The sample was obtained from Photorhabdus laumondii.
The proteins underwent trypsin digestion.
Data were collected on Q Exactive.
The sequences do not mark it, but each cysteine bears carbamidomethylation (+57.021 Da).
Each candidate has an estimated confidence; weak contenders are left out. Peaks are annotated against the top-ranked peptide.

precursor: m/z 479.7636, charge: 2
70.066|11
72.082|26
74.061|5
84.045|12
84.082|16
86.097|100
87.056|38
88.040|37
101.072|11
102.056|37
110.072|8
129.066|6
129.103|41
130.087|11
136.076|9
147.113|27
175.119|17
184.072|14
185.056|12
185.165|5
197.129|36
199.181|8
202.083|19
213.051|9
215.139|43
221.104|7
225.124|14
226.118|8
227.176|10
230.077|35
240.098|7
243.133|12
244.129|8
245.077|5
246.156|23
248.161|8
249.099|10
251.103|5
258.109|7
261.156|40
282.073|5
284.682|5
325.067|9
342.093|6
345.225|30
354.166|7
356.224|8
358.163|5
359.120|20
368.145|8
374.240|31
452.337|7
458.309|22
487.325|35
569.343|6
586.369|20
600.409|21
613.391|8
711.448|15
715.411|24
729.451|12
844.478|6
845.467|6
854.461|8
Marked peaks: 84.045 = imm. E-H2O, 84.082 = imm. K-NH3, 86.097 = imm. L/I, 87.056 = a1, 88.040 = imm. D, 102.056 = imm. E, 129.103 = y1-H2O, 130.087 = y1-NH3, 147.113 = y1, 199.181 = IL-CO internal, 202.083 = a2, 213.051 = b2-NH3, 215.139 = EI-CO internal, 225.124 = EI-H2O internal, 227.176 = IL internal, 230.077 = b2, 243.133 = EI internal, 244.129 = y2-NH3, 245.077 = DE internal, 261.156 = y2, 342.093 = b3-NH3, 356.224 = y6-H2O++, 358.163 = DEI internal, 359.120 = b3, 374.240 = y3, 487.325 = y4, 600.409 = y5, 729.451 = y6, 844.478 = y7, 845.467 = y7 13C
Hits:
* NDEILLNK, 0.99
PTMs: none
Elemental formula: C41H71N11O15
Calculated mass: 957.5131 Da
Precursor error: -0.5 ppm
Matched intensity: 62%
Backbone bonds with an ion: 7 of 7
Protein: Tryptophan--tRNA ligase (trpS, Q7NA61)
Location: 308-315
Organism: Photorhabdus laumondii